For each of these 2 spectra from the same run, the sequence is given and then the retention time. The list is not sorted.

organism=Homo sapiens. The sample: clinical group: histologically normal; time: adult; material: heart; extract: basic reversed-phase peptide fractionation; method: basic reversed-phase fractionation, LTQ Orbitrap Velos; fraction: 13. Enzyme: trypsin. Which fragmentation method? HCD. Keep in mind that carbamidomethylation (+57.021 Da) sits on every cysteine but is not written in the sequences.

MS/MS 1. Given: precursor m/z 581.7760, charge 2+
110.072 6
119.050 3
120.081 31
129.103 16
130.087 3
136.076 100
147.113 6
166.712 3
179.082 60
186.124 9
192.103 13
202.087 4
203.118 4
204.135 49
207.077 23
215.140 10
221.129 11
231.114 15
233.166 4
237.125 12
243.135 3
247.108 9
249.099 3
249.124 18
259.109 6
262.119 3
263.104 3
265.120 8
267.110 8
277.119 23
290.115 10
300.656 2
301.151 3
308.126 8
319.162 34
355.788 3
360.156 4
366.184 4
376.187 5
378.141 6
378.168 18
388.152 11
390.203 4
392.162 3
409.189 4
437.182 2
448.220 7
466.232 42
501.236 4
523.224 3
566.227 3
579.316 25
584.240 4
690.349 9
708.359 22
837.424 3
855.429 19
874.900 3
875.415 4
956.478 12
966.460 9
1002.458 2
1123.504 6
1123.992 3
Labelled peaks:
- 147.113: y(1)
- 204.135: y(2)
- 319.162: y(3)
- 466.232: y(4)
- 579.316: y(5)
- 708.359: y(6)
- 855.429: y(7)
- 956.478: y(8)
- 207.077: b(1)
- 308.126: b(2)
- 584.240: b(4)
- 129.103: y(1)-H2O
- 130.087: y(1)-NH3
- 186.124: y(2)-H2O
- 301.151: y(3)-H2O
- 448.220: y(4)-H2O
- 690.349: y(6)-H2O
- 837.424: y(7)-H2O
- 290.115: b(2)-H2O
- 437.182: b(3)-H2O
- 566.227: b(4)-H2O
- 179.082: a(1)
- 215.140: internal EI-CO
- 221.129: internal TF-CO
- 231.114: internal TF-H2O
- 243.135: internal EI
- 249.124: internal TF
- 259.109: internal FE-H2O
- 263.104: internal FD
- 277.119: internal FE
- 360.156: internal TFE-H2O
- 376.187: internal IFD
- 378.168: internal TFE
- 390.203: internal FEI
- 120.081: immonium F
- 136.076: immonium Y
Suggested sequence: (carb)-YTFEIFDGK (99%)
Retention time: 70.0 min

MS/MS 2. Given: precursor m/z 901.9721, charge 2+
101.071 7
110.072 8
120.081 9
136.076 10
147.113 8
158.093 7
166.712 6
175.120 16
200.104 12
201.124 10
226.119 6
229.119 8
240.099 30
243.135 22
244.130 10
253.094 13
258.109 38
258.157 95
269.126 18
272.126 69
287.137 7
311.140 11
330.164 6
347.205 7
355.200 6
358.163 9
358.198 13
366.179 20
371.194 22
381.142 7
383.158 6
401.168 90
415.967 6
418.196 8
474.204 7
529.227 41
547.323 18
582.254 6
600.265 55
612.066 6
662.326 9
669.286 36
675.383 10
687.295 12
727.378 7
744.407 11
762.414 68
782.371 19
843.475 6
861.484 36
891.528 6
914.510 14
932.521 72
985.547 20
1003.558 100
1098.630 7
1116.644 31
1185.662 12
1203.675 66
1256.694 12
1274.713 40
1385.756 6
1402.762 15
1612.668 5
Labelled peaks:
- 175.120: y(1)
- 347.205: y(3)
- 547.323: y(5)
- 675.383: y(6)
- 762.414: y(7)
- 861.484: y(8)
- 932.521: y(9)
- 1003.558: y(10)
- 1116.644: y(11)
- 1203.675: y(12)
- 1274.713: y(13)
- 1402.762: y(14)
- 272.126: b(2)
- 401.168: b(3)
- 529.227: b(4)
- 600.265: b(5)
- 687.295: b(6)
- 158.093: y(1)-NH3
- 258.157: y(2)-H2O
- 744.407: y(7)-H2O
- 843.475: y(8)-H2O
- 914.510: y(9)-H2O
- 985.547: y(10)-H2O
- 1098.630: y(11)-H2O
- 1185.662: y(12)-H2O
- 1256.694: y(13)-H2O
- 1385.756: y(14)-NH3
- 383.158: b(3)-H2O
- 582.254: b(5)-H2O
- 669.286: b(6)-H2O
- 782.371: b(7)-H2O
- 244.130: a(2)
- 200.104: internal QA
- 201.124: internal SL
- 240.099: internal EQ-H2O
- 243.135: internal IE
- 258.109: internal EQ
- 269.126: internal QAS-H2O
- 287.137: internal QAS
- 371.194: internal IEQ
- 101.071: immonium Q
Suggested sequence: (carb)-DIEQASLAAVSQSLATR (99%)
Retention time: 73.2 min